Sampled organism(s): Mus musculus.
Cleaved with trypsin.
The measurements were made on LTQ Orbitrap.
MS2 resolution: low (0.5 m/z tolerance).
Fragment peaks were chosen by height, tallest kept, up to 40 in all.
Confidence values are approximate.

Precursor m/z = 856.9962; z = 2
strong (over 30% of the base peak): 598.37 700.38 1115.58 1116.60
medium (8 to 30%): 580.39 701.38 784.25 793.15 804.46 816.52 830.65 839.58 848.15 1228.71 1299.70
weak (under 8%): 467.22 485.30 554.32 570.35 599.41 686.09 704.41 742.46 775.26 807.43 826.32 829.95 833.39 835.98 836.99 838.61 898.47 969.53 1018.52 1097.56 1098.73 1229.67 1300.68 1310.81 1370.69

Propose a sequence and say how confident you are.
1. KTIAALPGKESTLGQAK [very high]

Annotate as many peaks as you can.
1115.58: y11+; 1116.60: y11+ 13C; 598.37: b6+; 793.15: y16++; 1228.71: y12+; 848.15: p-H2O++; 580.39: b6-H2O+; 784.25: b16++ or y16-H2O++; 1299.70: y13+; 1229.67: y12+ 13C; 742.46: y15++; 570.35: a6+; 485.30: b5+; 704.41: y7+; 1018.52: y10+; 1370.69: y14+; 1300.68: y13+ 13C; 686.09: y14++; 1097.56: y11-H2O+; 833.39: y8+; 467.22: b5-H2O+; 1310.81: b13+

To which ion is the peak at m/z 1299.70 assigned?
The identity of the m/z 1299.70 peak is y13+: the last 13 residues (ALPGKESTLGQAK), charge 1+.

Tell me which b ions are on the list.
b5, b6 and b13.

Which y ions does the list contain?
y7, y8, y10, y11, y12, y13, y14, y15 and y16.

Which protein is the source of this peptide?
Protein deacetylase HDAC6 (Hdac6, Q9Z2V5), residues 880 to 896.